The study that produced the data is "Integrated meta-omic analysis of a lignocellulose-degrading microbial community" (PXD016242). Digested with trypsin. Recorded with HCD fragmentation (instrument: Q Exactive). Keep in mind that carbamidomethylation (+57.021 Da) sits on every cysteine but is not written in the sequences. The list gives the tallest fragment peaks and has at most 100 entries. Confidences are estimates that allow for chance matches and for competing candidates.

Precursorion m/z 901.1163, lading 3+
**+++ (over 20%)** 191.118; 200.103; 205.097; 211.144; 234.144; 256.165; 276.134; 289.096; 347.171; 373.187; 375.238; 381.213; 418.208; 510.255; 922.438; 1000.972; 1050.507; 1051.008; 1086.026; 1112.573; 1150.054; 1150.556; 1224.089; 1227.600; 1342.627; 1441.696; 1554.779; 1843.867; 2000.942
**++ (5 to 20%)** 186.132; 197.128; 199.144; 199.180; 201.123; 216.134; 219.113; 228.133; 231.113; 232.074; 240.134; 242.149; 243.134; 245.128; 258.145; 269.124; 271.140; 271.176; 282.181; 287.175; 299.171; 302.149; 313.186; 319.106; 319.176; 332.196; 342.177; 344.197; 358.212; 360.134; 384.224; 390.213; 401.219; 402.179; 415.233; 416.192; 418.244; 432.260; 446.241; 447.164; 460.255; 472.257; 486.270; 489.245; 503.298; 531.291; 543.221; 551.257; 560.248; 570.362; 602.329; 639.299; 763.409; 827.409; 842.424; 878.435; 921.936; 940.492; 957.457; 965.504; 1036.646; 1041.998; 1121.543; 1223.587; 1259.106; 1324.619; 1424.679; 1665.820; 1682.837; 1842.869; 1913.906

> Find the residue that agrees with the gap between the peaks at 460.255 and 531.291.
The gap is 71.036, which matches alanine (A), residue mass 71.037.

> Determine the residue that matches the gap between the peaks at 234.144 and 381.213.
Observed difference: 147.069. Matching residue: phenylalanine (F). Residue mass: 147.068.

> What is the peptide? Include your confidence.
LAAFGAAVSACQIVDDFGRLEEFSK - high

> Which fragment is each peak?
int. AF-CO: 191.12
int. GAA: 200.10
int. FG: 205.10
y2-H2O: 216.13
int. AF: 219.11
int. AC: 232.07
y2: 234.14
int. AVS-H2O: 240.13
int. QI: 242.15
int. LE: 243.13
b3: 256.17
int. AVS: 258.15
int. AFG: 276.13
int. CQ: 289.10
int. GAAV: 299.17
int. SAC: 319.11
int. AAFG: 347.17
int. ACQ: 360.13
y3: 381.21
int. CQI: 402.18
a5: 432.26
int. SACQ: 447.16
b5: 460.26
a6: 503.30
y4: 510.26
b6: 531.29
b7: 602.33
y5: 639.30
y15++: 921.94
y15++ isotope: 922.44
y16++: 957.46
y8: 965.50
y17++: 1000.97
y18-NH3++: 1042.00
y18++: 1050.51
y18++ isotope: 1051.01
y19++: 1086.03
y9: 1112.57
y20++: 1121.54
y21++: 1150.05
y21++ isotope: 1150.56
y22++: 1223.59
y22++ isotope: 1224.09
y10: 1227.60
y23++: 1259.11
y11-H2O: 1324.62
y11: 1342.63
y12-NH3: 1424.68
y12: 1441.70
y13: 1554.78
y14-NH3: 1665.82
y14: 1682.84
y15: 1842.87
y15 isotope: 1843.87
y16: 1913.91
y17: 2000.94

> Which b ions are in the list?
b3, b5, b6 and b7.

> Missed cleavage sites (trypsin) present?
No cut occurred after R19, so the count is 1.